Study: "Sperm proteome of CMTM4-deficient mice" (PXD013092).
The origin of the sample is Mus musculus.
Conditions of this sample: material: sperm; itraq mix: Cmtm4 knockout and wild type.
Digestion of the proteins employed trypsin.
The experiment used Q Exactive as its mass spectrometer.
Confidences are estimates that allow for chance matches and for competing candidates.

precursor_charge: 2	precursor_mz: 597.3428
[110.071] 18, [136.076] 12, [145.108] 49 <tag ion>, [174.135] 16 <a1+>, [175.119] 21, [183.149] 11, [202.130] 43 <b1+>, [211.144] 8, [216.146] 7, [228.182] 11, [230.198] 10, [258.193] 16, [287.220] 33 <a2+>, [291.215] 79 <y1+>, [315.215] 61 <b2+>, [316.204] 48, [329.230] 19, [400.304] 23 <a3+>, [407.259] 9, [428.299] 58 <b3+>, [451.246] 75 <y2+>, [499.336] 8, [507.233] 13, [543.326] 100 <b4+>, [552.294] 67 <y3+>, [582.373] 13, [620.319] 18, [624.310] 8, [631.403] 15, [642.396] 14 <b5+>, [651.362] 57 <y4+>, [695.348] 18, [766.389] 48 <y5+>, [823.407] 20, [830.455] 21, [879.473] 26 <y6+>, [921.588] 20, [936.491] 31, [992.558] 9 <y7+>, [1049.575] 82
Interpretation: (itraq4)-GLLDVTC(cam)K(itraq4)
Est. probability: 99%
Other possibilities: none close
PTMs: an iTRAQ 4-plex tag on the N-terminus, carbamidomethylation on C7 and an iTRAQ 4-plex tag on K8
Calculated mass: 1192.6729 Da
Share of listed intensity explained: 62%
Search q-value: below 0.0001
Species: Mus musculus
Precursor neutral mass: 1192.671 Da
Order not shown by the fragments: none